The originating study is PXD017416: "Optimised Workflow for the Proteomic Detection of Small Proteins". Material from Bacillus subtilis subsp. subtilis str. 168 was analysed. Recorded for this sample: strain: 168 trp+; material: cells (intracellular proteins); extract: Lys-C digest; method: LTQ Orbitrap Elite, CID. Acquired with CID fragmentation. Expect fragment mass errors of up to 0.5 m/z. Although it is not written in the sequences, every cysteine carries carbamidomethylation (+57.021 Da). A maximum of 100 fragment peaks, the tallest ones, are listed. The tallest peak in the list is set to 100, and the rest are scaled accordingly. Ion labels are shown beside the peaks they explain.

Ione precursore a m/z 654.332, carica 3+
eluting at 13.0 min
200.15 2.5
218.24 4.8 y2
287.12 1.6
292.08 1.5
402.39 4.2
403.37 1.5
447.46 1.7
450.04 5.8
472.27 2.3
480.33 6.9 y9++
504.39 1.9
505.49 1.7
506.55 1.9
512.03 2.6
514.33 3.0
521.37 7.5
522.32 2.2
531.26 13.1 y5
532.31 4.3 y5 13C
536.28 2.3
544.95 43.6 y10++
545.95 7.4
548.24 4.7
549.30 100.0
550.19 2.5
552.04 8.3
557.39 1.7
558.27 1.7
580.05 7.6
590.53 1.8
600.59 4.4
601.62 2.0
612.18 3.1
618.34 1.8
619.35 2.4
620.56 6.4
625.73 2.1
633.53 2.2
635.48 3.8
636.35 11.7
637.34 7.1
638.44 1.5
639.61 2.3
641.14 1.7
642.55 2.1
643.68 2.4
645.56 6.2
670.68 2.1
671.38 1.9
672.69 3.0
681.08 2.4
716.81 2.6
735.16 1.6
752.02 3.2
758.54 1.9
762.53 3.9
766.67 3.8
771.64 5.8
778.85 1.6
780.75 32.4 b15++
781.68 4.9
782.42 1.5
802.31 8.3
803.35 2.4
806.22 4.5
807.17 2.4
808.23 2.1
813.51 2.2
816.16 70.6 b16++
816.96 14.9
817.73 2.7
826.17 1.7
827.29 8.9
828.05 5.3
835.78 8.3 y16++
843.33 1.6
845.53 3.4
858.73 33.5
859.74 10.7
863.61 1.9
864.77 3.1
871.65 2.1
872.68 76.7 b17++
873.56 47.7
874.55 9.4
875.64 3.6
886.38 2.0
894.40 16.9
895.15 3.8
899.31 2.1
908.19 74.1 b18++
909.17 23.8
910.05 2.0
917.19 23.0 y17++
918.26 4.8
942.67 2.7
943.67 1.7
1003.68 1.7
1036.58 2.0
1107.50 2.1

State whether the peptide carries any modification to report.
None.

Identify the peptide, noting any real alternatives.
GAYPGRAAEERGQSEAIAK
Confidence in the match: almost certain, 99%